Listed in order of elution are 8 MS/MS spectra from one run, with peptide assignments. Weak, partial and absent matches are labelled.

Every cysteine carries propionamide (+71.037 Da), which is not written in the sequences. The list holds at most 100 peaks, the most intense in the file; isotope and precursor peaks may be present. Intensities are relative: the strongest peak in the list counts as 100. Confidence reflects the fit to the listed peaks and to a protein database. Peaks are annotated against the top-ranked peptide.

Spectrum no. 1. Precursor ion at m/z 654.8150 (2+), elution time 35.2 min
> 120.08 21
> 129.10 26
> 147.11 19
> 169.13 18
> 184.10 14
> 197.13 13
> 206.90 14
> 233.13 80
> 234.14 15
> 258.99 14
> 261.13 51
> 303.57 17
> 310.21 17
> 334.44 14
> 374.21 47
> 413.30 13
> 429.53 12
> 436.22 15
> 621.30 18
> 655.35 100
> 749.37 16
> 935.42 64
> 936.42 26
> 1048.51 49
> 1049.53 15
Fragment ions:
- 147.11: y1 +K
- 436.22: y3 +SW[Oxidation]
- 621.30: y5 +GQ
- 749.37: y6 +Q
- 935.42: y8 +AD
- 1048.51: y9 +L
- 261.13: b2 +M[Oxidation]L
- 374.21: b3 +L
- 129.10: y1-H2O
- 197.13: b2-CH4SO
- 310.21: b3-CH4SO
- 233.13: a2
- 936.42: y8 isotope
Interpretation: M[Oxidation]LLADQGQSW[Oxidation]K
Probability correct: 75%
Could also be: anything else 25%

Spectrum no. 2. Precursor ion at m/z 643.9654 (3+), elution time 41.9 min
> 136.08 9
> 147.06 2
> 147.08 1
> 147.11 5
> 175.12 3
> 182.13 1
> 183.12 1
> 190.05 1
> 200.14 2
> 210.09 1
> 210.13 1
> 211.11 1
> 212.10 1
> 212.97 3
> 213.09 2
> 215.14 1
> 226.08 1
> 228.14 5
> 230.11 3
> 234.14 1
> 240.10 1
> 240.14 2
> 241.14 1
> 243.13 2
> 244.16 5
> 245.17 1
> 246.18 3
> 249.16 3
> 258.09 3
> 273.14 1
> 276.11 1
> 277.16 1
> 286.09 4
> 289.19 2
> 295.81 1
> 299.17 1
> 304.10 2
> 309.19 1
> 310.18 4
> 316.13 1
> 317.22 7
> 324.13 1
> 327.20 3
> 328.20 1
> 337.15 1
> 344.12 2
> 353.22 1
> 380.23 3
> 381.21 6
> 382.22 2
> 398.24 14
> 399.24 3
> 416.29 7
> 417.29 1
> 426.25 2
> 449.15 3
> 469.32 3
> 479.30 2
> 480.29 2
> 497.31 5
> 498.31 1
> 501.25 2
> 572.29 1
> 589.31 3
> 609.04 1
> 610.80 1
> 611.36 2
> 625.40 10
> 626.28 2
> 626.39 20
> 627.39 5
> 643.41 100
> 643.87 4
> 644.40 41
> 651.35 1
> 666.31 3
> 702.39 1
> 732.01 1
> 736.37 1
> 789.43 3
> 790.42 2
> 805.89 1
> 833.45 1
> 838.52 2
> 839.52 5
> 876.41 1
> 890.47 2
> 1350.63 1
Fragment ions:
- 147.11: y1 +K
- 289.19: y3 +AA
- 426.25: y4 +H
- 589.31: y5 +Y
- 702.39: y6 +L
- 789.43: y7 +S
- 890.47: y8 +T
- 610.80: y11 2+ +SDQ
- 304.10: b2 +EC
- 200.14: y2-H2O
- 572.29: y5-NH3
- 501.25: y9-NH3 2+
- 666.31: y12-H2O 2+
- 286.09: b2-H2O
- 449.15: b3-H2O
- 136.08: imm. Y
Interpretation: ECYLESDQTSLYHAAK at M+1
Probability correct: 99%
Residues the ladder does not order: E1-C2, Y3-E5, S6-Q8

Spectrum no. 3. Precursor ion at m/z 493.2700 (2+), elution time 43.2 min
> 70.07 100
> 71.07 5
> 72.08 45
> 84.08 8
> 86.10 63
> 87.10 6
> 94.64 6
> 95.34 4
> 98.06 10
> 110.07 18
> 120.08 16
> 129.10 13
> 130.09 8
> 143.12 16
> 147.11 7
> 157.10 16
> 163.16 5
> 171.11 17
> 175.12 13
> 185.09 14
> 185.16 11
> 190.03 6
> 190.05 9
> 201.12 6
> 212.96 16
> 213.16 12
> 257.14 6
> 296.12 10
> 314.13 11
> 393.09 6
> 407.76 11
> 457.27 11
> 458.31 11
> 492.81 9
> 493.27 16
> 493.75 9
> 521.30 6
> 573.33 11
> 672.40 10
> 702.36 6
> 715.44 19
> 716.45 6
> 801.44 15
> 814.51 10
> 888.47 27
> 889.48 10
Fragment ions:
- 175.12: y1 +R
- 458.31: y4 +GLL
- 573.33: y5 +D
- 672.40: y6 +V
- 801.44: y7 +E
- 888.47: y8 +S
- 185.09: b2 +PS
- 314.13: b3 +E
- 296.12: b3-H2O
- 157.10: a2
- 493.27: prec 2+
- 143.12: int GL-CO
- 171.11: int GL
- 70.07: imm. P
- 72.08: imm. V
- 86.10: imm. L/I
- 71.07: imm. P isotope
- 87.10: imm. L/I isotope
- 889.48: y8 isotope
Interpretation: PSEVDGLLR
Probability correct: 99%
Residues the ladder does not order: G6-L8

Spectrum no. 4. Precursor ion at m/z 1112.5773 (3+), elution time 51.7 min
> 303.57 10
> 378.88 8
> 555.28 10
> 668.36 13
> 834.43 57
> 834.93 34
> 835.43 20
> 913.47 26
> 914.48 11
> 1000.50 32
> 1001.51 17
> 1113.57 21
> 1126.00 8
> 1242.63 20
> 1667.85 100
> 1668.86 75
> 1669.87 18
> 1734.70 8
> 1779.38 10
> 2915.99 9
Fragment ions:
- 1667.85: b15
- 834.43: b15 2+
- 1242.63: y23-NH3 2+
- 1000.50: b18-NH3 2+
- 834.93: b15 2+ isotope
- 835.43: b15 2+ 2nd isotope
- 1668.86: b15 isotope
- 1669.87: b15 2nd isotope
Interpretation: AKYEAEAAFFANLKLSDFNIIDTLGVGGFGR at M+1
Probability correct: 50%
Could also be: PVVFLALAAVALYVLPNMRPQETEFCLME 10%; anything else 40%
More than one peptide fits the precursor and some of the fragments.

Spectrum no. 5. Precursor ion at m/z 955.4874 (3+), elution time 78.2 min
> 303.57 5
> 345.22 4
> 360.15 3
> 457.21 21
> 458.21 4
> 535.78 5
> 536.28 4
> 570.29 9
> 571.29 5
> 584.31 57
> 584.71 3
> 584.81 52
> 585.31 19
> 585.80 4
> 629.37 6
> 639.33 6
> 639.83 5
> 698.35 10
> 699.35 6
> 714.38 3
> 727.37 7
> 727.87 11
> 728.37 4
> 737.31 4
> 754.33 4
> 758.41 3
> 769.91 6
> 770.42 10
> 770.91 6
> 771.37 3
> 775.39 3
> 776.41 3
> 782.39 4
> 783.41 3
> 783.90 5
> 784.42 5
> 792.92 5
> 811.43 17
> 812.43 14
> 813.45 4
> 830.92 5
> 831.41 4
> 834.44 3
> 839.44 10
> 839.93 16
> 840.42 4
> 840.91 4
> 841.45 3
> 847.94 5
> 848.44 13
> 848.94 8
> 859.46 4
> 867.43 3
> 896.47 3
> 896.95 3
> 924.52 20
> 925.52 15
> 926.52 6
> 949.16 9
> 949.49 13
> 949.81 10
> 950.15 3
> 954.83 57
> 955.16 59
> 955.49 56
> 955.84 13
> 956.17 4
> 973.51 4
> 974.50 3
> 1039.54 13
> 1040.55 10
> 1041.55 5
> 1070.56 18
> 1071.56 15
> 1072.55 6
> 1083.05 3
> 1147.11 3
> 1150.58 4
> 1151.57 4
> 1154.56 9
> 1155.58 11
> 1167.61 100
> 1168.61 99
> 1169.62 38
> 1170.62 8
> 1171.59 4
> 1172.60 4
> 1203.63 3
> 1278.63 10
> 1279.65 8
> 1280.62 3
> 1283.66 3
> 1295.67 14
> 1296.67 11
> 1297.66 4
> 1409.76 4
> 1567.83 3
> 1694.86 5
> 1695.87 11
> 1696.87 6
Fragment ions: none
Interpretation: unassigned

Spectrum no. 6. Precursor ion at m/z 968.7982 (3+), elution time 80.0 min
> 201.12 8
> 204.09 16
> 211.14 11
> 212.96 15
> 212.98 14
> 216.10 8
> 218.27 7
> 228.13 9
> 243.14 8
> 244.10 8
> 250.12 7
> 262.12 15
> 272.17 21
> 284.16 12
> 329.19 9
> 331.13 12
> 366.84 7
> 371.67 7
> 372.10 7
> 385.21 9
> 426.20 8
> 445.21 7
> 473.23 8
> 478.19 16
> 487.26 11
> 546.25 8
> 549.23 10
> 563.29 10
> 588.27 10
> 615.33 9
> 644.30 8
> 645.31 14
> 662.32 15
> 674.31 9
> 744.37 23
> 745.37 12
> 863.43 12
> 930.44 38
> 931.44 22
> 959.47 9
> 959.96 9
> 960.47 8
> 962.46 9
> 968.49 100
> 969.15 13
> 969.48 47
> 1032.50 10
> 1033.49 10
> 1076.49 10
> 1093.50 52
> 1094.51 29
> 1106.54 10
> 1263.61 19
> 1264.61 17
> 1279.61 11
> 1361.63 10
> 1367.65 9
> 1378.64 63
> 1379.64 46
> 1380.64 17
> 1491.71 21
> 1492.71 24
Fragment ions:
- 272.17: y2 +PR
- 487.26: y4 +NT
- 615.33: y5 +Q
- 744.37: y6 +E
- 930.44: y7 +W
- 1093.50: y8 +Y
- 1263.61: y10 +GI
- 1378.64: y11 +N[Deamidated]
- 1491.71: y12 +I
- 262.12: b2 +FN
- 478.19: b4 +TD
- 662.32: b6 +IA
- 1076.49: y8-NH3
- 1361.63: y11-NH3
- 644.30: b6-H2O
- 962.46: prec-NH3 3+
- 216.10: int NT
- 331.13: int NTD
- 745.37: y6 isotope
- 931.44: y7 isotope
- 1094.51: y8 isotope
- 1264.61: y10 isotope
- 1379.64: y11 isotope
- 1380.64: y11 2nd isotope
- 1492.71: y12 isotope
Interpretation: FNTDIAPYTTCLIN[Deamidated]GIYWEQNTPR at M+2
Probability correct: 90%
Residues the ladder does not order: F1-N2, T3-D4, I5-A6, P7-L12, G15-I16, N21-T22, P23-R24

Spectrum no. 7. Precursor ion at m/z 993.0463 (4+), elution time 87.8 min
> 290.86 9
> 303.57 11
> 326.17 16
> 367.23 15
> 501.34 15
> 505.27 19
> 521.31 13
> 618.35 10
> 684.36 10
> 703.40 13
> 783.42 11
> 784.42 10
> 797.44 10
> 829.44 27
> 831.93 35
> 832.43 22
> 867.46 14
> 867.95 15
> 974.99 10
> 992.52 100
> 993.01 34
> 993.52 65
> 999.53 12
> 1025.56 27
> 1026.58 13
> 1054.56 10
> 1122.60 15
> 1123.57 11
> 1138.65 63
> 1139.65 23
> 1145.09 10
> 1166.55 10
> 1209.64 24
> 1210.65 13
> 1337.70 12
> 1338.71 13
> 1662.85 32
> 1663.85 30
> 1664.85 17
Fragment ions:
- 501.34: y4
- 1122.60: y9
- 1209.64: y10 +S
- 1337.70: y11 +Q
- 1662.85: y14 +PEV
- 831.93: y14 2+
- 867.46: y15 2+ +A
- 1145.09: y20 2+
- 505.27: b4
- 618.35: b5 +L
- 829.44: b7 +PN
- 1025.56: b9 +PV
- 1138.65: b10 +I
- 326.17: int DLP
- 367.23: int PVAV
- 521.31: int PNPVI
- 832.43: y14 2+ isotope
- 1139.65: b10 isotope
- 1210.65: y10 isotope
- 1338.71: y11 isotope
- 1663.85: y14 isotope
- 1664.85: y14 2nd isotope
Interpretation: YLLDLPNPVIPVAVSSELISLAPEVQSSEEYIQLLK at M+2
Probability correct: 90%
Residues the ladder does not order: Y1-D4, P6-N7, P8-V9, P11-S16, E17-L21, P23-V25, S28-I32, Q33-K36

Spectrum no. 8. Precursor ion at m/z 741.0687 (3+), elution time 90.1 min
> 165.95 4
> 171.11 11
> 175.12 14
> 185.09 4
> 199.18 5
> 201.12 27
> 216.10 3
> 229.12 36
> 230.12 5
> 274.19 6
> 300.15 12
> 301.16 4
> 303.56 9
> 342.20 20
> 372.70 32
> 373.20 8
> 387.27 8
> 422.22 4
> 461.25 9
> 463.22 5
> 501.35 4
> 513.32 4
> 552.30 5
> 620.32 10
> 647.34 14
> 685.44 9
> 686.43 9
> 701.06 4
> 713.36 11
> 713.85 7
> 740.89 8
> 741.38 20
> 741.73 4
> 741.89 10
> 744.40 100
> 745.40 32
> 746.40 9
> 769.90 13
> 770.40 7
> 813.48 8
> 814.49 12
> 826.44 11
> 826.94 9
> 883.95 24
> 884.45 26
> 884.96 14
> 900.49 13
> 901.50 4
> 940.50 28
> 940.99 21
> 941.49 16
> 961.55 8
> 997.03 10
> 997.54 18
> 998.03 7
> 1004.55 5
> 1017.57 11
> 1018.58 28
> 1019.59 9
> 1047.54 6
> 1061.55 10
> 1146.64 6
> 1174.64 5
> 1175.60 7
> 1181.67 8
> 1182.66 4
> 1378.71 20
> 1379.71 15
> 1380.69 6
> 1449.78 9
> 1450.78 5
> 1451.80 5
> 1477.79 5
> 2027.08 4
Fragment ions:
- 175.12: y1 +R
- 461.25: y4 +NTA
- 647.34: y6 +SV
- 744.40: y7 +P
- 372.70: y7 2+
- 900.49: y9 +GV
- 1047.54: y10 +F
- 713.36: y14 2+
- 769.90: y15 2+ +I
- 826.44: y16 2+ +L
- 883.95: y17 2+ +D
- 940.50: y18 2+ +L
- 997.03: y19 2+ +L
- 229.12: b2 +DL
- 342.20: b3 +L
- 1061.55: b10
- 1174.64: b11 +L
- 1378.71: b13 +FG
- 1477.79: b14 +V
- 552.30: b5-H2O
- 201.12: a2
- 1146.64: a11
- 171.11: int GL
- 185.09: int PS
- 216.10: int NT
- 230.12: b2 isotope
- 373.20: y7 2+ isotope
- 745.40: y7 isotope
- 746.40: y7 2nd isotope
- 770.40: y15 2+ isotope
- 826.94: y16 2+ isotope
- 884.45: y17 2+ isotope
- 884.96: y17 2+ 2nd isotope
- 940.99: y18 2+ isotope
- 941.49: y18 2+ 2nd isotope
- 997.54: y19 2+ isotope
- 1379.71: b13 isotope
Interpretation: DLLLDLIADGLFGVPSVNTAR with a sodium ion in place of a proton (+21.982 Da); the site is not settled
Probability correct: 90%

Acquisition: Sample from Bos taurus. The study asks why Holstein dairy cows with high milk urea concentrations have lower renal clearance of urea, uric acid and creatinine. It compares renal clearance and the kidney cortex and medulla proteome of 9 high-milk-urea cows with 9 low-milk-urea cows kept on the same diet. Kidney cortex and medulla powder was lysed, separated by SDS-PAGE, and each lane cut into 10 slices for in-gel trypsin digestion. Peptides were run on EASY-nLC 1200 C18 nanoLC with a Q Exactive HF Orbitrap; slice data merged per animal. Conditions of this sample: strain: German Holstein; material: kidney cortex and medulla; medium: total mixed ration, 15% crude protein. Protease for the digest: trypsin. Instrument | Q Exactive HF.